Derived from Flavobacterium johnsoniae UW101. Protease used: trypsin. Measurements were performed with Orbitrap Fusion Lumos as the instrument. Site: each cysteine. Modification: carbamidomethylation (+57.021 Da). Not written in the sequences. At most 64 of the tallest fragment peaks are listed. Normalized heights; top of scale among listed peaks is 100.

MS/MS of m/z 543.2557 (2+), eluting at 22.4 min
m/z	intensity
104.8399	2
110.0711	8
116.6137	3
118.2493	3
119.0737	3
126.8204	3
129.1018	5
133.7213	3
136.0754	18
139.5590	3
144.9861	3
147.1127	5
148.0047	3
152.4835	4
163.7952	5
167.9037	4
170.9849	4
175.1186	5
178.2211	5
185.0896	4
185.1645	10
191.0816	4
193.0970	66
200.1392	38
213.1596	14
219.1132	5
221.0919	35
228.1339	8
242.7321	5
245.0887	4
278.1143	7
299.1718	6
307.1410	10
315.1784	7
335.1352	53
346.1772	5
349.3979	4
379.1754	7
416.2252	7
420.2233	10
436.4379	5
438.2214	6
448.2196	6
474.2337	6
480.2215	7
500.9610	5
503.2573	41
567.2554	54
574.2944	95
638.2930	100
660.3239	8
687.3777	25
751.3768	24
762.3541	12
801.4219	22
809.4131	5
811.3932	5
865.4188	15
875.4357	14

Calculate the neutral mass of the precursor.
(m/z − 1.00728) × 2 = 1084.497 Da.

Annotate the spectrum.
y1 175.1186; y3 379.1754; y4 480.2215; y5 567.2554; y6 638.2930; y7 751.3768; y8 865.4188; b2 221.0919; b3 335.1352; b4 448.2196; y3-CH4SO 315.1784; y4-CH4SO 416.2252; y5-CH4SO 503.2573; y6-CH4SO 574.2944; y7-CH4SO 687.3777; y8-CH4SO 801.4219; a2 193.0970; a3 307.1410; a4 420.2233; int(NI-CO) 200.1392; int(NI) 228.1339; int(YN) 278.1143; int(NIA) 299.1718; immonium Y 136.0754

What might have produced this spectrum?
GYNIASTGM[Oxidation]R, 99%